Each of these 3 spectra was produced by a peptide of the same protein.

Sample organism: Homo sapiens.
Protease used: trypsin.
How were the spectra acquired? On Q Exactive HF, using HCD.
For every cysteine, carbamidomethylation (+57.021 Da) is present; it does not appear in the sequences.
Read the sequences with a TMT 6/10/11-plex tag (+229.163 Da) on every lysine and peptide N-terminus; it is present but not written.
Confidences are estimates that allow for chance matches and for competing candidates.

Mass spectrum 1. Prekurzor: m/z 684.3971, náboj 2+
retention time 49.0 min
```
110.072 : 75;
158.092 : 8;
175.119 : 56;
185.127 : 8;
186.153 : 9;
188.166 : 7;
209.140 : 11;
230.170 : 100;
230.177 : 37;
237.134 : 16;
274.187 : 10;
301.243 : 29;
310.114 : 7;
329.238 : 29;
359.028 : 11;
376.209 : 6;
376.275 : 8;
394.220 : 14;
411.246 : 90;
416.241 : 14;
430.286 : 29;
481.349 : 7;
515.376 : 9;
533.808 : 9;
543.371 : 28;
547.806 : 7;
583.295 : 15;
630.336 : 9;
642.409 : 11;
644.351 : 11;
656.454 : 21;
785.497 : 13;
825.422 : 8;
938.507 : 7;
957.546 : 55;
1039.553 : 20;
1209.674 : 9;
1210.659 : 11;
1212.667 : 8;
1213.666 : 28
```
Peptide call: VTLLEGDHVR (0.99)
Identified fragments: 175.119: y1, 274.187: y2, 411.246: y3, 583.295: y5, 825.422: y7, 938.507: y8, 1039.553: y9, 329.238: b1, 430.286: b2, 543.371: b3, 656.454: b4, 785.497: b5, 957.546: b7, 547.806: b8^2, 158.092: y1-17, 394.220: y3-17, 301.243: a1, 515.376: a3, 209.140: internal HV-28, 237.134: internal HV, 310.114: internal GDH, 110.072: immonium H, 230.170: tag ion

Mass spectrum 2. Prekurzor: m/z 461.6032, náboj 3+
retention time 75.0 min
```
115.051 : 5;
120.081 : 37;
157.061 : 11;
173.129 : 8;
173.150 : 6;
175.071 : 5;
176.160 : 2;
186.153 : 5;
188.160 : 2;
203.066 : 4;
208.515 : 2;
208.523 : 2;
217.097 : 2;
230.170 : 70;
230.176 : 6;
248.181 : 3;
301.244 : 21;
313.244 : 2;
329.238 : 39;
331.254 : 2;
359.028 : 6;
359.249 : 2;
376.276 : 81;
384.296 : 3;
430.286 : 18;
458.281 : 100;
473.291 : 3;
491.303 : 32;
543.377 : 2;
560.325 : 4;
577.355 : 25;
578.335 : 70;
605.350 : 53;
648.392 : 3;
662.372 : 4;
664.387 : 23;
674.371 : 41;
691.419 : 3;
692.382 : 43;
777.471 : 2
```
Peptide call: VEFSISDK (0.99)
Identified fragments: 376.276: y1, 491.303: y2, 578.335: y3, 691.419: y4, 329.238: b1, 458.281: b2, 605.350: b3, 692.382: b4, 359.249: y1-17, 473.291: y2-18, 560.325: y3-18, 674.371: b4-18, 301.244: a1, 430.286: a2, 577.355: a3, 664.387: a4, 175.071: internal SD-28, 203.066: internal SD, 120.081: immonium F, 230.170: tag ion

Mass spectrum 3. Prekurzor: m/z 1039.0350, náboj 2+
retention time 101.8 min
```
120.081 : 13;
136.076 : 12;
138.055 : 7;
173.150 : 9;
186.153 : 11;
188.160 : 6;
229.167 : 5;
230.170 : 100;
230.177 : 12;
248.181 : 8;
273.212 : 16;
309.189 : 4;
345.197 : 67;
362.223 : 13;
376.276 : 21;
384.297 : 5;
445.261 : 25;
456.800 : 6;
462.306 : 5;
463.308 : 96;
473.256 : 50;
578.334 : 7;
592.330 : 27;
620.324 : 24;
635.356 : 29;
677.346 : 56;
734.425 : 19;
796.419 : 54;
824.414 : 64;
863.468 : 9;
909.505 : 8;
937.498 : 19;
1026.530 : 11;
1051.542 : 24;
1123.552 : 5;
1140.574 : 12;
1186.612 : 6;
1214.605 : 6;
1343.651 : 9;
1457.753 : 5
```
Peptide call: DQFGFINYEVGDSK (0.99)
Identified fragments: 376.276: y1, 463.308: y2, 578.334: y3, 635.356: y4, 734.425: y5, 863.468: y6, 1026.530: y7, 1140.574: y8, 1457.753: y11, 345.197: b1, 473.256: b2, 620.324: b3, 677.346: b4, 824.414: b5, 937.498: b6, 1051.542: b7, 1214.605: b8, 1343.651: b9, 1123.552: y8-17, 445.261: a2, 592.330: a3, 796.419: a5, 909.505: a6, 1186.612: a8, 120.081: immonium F, 136.076: immonium Y, 230.170: tag ion

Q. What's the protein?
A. Cold shock domain-containing protein E1 (CSDE1, O75534).

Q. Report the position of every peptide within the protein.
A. VTLLEGDHVR (308-317), VEFSISDK (489-496), DQFGFINYEVGDSK (683-696).

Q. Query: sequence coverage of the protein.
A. The covered part amounts to 32 of 798 residues (4%).